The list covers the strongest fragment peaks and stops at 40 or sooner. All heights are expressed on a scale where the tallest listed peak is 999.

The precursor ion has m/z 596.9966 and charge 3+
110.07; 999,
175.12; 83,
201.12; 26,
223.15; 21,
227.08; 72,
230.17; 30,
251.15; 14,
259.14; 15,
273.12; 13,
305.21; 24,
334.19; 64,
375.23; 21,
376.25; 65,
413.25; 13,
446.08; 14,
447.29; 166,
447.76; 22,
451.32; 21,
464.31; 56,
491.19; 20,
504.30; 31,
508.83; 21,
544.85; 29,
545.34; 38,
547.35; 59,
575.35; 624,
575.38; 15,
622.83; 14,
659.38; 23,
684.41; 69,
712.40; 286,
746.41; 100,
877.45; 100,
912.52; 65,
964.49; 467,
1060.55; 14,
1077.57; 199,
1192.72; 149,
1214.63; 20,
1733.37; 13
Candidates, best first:
* (+304.21)-AAQHLSMSNAVVTR 99%
Formula: C69[13C]7H130N22[15N]2O23S | Theoretical neutral mass: 1787.9637 Da | Error: +2.4 ppm | Measured neutral mass: 1787.968 Da
What each peak is: 175.12 is y1, 375.23 is y3, 545.34 is y5, 659.38 is y6, 746.41 is y7, 877.45 is y8, 964.49 is y9, 1077.57 is y10, 1214.63 is y11, 376.25 is b1, 447.29 is b2, 575.35 is b3, 712.40 is b4, 413.25 is b5^2+, 912.52 is b6, 259.14 is y2-17, 1060.55 is y10-17, 447.76 is b6-18^2+, 547.35 is a3, 684.41 is a4, 201.12 is LS internal, 223.15 is HL-28 internal, 251.15 is HL internal, 273.12 is SNA internal, 110.07 is immonium H, 305.21 is tag ion

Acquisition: Proteolysis was carried out with trypsin. Instrument | Orbitrap Exploris 480. These are deconvoluted peaks, so an ion of higher charge, the precursor included, can appear at its 1+ m/z.